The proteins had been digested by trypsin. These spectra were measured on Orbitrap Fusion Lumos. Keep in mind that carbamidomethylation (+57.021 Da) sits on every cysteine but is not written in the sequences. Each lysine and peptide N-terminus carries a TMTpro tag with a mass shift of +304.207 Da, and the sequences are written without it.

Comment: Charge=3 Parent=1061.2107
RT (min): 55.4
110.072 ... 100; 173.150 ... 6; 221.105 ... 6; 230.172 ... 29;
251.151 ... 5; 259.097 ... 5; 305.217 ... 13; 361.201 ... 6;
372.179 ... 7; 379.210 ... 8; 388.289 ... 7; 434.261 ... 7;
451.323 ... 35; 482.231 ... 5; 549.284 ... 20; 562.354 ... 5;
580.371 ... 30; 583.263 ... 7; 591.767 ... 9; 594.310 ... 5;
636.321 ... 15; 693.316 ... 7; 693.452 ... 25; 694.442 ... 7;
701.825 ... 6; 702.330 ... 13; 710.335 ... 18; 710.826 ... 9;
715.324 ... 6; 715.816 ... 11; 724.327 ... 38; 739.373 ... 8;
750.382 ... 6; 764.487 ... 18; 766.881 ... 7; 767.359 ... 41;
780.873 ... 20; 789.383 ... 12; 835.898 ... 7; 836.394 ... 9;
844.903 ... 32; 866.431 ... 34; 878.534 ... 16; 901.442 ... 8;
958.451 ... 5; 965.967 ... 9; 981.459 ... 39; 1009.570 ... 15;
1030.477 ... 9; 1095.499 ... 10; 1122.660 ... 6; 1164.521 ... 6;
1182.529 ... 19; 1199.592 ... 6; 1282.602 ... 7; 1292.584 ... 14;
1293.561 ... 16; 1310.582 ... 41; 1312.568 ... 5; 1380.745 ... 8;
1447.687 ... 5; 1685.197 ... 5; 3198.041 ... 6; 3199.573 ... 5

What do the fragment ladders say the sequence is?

The precursor has m/z 1061.2107 and charge 3+, which gives a neutral mass of 3180.610 Da.

y-ion ladder, read starting at the C-terminus, from H2O plus a proton (19.018):
y1 451.323: +432.305 = K(+304.21)
y2 580.371: +129.048 = E
y3 693.452: +113.081 = L/I
y4 764.487: +71.035 = A
y5 878.534: +114.047 = N
y6 1009.570: +131.036 = M
y7 1122.660: +113.090 = L/I
y9 1380.745: +258.085 = a mass that would fit E + E
Interval from the last y ion to the full peptide (MH+): 1800.87 = an unread stretch

b series read N-terminus first; origin at a proton (1.007):
b1 434.261: +433.254 = E with the terminal +304.21
b2 549.284: +115.023 = D
b3 636.321: +87.037 = S
b4 767.359: +131.038 = M
b5 866.431: +99.072 = V
b6 981.459: +115.028 = D
b7 1095.499: +114.040 = N
b8 1182.529: +87.030 = S
b9 1310.582: +128.053 = Q

Between the cleavages of b 1310.582 and y 1380.745, by the precursor mass: 491.30 = an unread stretch

Result: EDSMVDNSQ[491.30][258.085]LMNALEK, incomplete where a mass is shown. L = Leu or Ile.

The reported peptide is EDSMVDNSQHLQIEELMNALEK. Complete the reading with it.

The gap of 491.30 is HLQI, calculated 491.286.
The gap of 258.085 is EE, calculated 258.085.
Its calculated mass is 3180.593 Da, and the precursor gives 3180.610.

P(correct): 99%
Fragment assignments: 110.072 imm H | 251.151 internal HL | 305.217 cleaved tag | 372.179 internal IEE | 379.210 internal QHL | 434.261 b1 | 451.323 y1 | 549.284 b2 | 562.354 y2-18 | 580.371 y2 | 636.321 b3 | 693.452 y3 | 715.324 b10-18^2 | 715.816 b10-17^2 | 724.327 b10^2 | 764.487 y4 | 767.359 b4 | 780.873 b11^2 | 835.898 b12-18^2 | 836.394 b12-17^2 | 844.903 b12^2 | 866.431 b5 | 878.534 y5 | 901.442 b13^2 | 965.967 b14^2 | 981.459 b6 | 1009.570 y6 | 1030.477 b15^2 | 1095.499 b7 | 1122.660 y7 | 1164.521 b8-18 | 1182.529 b8 | 1282.602 a9 | 1292.584 b9-18 | 1293.561 b9-17 | 1310.582 b9 | 1380.745 y9